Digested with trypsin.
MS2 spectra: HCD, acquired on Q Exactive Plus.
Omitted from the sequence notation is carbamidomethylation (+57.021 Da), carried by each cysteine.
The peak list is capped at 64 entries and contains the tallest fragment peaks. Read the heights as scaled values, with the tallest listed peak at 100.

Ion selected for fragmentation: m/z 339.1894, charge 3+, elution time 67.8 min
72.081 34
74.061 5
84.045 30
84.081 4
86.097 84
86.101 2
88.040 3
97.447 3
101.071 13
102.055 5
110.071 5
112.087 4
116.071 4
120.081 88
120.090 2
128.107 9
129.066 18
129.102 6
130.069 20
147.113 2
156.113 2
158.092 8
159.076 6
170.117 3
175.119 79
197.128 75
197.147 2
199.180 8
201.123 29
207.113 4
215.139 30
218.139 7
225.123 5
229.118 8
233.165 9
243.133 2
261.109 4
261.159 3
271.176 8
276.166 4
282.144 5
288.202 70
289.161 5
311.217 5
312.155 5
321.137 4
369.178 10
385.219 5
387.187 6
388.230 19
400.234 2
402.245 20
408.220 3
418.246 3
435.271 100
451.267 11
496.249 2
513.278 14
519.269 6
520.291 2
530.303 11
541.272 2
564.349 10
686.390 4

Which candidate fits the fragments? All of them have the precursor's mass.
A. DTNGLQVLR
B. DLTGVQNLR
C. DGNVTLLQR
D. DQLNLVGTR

B, namely DLTGVQNLR. Matches among the b and y ions: 2 for A, 7 for B, 1 for C and 2 for D.

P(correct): 99%
Fragment ions: 72.081 is V immonium; 74.061 is T immonium; 84.045 is Q-NH3 immonium; 86.097 is L/I immonium; 88.040 is a1; 101.071 is Q immonium; 112.087 is R-NH3 immonium; 158.092 is y1-NH3; 159.076 is internal TG; 175.119 is y1; 197.128 is internal LT-H2O; 201.123 is a2; 215.139 is internal LT; 229.118 is b2; 271.176 is y2-NH3; 288.202 is y2; 312.155 is b3-H2O; 369.178 is b4-H2O; 385.219 is y3-NH3; 387.187 is b4; 402.245 is y3; 513.278 is y4-NH3; 530.303 is y4; 686.390 is y6